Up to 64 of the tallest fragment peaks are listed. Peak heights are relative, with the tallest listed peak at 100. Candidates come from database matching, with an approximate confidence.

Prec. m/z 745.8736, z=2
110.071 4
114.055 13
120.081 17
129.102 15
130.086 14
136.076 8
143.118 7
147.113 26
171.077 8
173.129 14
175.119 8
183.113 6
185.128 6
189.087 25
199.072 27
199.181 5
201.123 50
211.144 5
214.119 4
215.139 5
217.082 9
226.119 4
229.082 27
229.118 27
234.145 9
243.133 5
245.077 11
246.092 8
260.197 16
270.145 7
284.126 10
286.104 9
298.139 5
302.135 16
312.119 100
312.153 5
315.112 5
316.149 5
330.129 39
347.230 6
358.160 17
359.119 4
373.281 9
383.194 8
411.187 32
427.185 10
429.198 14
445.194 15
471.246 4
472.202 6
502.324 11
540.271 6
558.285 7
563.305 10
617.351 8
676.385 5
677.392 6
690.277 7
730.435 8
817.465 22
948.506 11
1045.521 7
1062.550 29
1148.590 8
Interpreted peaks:
147.113,y1 +K
260.197,y2 +I
373.281,y3 +I
502.324,y4 +E
617.351,y5 +D
730.435,y6 +L
817.465,y7 +S
948.506,y8 +M
1062.550,y9 +N
114.055,b1 +(ac)-A
229.082,b2 +D
330.129,b3 +T
429.198,b4 +V
129.102,y1-H2O
130.086,y1-NH3
1045.521,y9-NH3
312.119,b3-H2O
411.187,b4-H2O
302.135,a3
173.129,int(TV-CO)
183.113,int(TV-H2O)
189.087,int(DT-CO)
199.072,int(DT-H2O)
201.123,int(TV)
214.119,int(VN)
215.139,int(EI-CO)
217.082,int(DT)
229.118,int(LD)
243.133,int(EI)
245.077,int(DE)
246.092,int(NM)
298.139,int(DTV-H2O)
316.149,int(DTV)
358.160,int(LDE)
445.194,int(SLDE)
471.246,int(LDEI)
What it could be:
1. (ac)-ADTVNMSLDEIIK (very strong)
Mods: acetylation on the N-terminus
Calculated mass: 1489.7334 Da
Precursor error: -0.5 ppm
Explained intensity: 77%
Bond coverage: 12 of 12
Protein match: SFRICE_002200 (LOC118262611, A0A2H1V7H7)
Position in protein: 2-14
Precursor neutral mass: 1489.733 Da
Residues whose order the peaks leave open: none

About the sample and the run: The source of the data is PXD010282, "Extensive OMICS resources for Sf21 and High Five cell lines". Species in the dataset: Spodoptera frugiperda and Trichoplusia ni. Conditions of this sample: strain: Sf21; material: cells; extract: tryptic peptides, high pH reversed-phase prefractionated; method: MaxQuant Andromeda peak list, HCD FTMS. Digested with trypsin. The peak lists were processed by MaxQuant, which moves fragments of known charge to their 1+ m/z.